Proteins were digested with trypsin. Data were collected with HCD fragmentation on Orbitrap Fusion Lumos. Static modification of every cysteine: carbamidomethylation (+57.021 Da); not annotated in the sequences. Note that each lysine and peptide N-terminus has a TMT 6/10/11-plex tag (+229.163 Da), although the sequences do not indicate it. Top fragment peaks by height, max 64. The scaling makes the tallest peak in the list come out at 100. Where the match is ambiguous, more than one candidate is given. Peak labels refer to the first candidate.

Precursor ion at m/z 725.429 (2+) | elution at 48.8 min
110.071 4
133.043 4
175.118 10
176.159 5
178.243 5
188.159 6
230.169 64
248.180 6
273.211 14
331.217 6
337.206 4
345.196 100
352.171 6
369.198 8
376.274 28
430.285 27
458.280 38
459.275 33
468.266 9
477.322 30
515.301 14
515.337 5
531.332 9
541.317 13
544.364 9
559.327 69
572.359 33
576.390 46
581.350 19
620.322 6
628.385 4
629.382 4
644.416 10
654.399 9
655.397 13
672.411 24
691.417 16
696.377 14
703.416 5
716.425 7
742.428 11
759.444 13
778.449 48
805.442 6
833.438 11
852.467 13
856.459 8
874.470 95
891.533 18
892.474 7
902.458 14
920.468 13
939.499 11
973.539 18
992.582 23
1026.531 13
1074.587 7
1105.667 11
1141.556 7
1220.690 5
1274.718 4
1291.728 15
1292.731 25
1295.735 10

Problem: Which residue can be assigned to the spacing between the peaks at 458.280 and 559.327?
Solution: The difference is 101.047, which corresponds to threonine (T), residue mass 101.048.

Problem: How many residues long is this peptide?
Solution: 9 residues in total.

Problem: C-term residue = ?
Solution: Residue: lysine (K).

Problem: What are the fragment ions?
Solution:
| m/z | ion |
|---|---|
| 376.274 | y1 |
| 477.322 | y2 |
| 576.390 | y3 |
| 691.417 | y4 |
| 778.449 | y5 |
| 891.533 | y6 |
| 992.582 | y7 |
| 1105.667 | y8 |
| 345.196 | b1 |
| 458.280 | b2 |
| 559.327 | b3 |
| 672.411 | b4 |
| 759.444 | b5 |
| 874.470 | b6 |
| 973.539 | b7 |
| 1074.587 | b8 |
| 337.206 | y4-H2O++ |
| 541.317 | b3-H2O |
| 654.399 | b4-H2O |
| 856.459 | b6-H2O |
| 430.285 | a2 |
| 531.332 | a3 |
| 644.416 | a4 |
| 716.425 | prec-H2O++ |
| 230.169 | cleaved tag |

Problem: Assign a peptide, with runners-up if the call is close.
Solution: DITISN[+0.9840]VTK (99%)